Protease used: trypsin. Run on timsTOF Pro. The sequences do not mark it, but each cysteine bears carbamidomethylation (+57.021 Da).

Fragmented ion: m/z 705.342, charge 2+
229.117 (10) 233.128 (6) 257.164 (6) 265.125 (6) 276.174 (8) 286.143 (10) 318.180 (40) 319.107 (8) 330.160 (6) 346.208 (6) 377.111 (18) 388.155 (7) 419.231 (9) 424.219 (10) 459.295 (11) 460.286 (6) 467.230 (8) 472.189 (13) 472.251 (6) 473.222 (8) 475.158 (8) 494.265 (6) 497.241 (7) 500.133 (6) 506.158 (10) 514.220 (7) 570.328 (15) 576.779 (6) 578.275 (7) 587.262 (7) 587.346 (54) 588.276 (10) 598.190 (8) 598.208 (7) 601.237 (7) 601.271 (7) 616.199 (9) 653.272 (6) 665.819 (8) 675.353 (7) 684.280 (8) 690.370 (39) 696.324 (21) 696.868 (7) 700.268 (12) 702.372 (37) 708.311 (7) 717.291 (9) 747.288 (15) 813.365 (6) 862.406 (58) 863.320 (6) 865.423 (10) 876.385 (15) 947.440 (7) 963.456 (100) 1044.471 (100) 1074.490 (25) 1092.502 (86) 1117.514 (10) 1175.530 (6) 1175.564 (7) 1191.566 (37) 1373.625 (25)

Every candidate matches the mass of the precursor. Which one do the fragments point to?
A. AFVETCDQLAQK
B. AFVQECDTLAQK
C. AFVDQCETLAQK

A, namely AFVETCDQLAQK.

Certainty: 99%
Interpreted peaks:
229.117 → internal VE
318.180 → b3
346.208 → y3
377.111 → internal TCD
459.295 → y4
473.222 → y8-H2O^2+
506.158 → internal ETCD
570.328 → y5-NH3
587.346 → y5
696.324 → prec-H2O^2+
702.372 → y6
708.311 → b6
862.406 → y7
963.456 → y8
1074.490 → y9-H2O
1092.502 → y9
1117.514 → b10-H2O
1191.566 → y10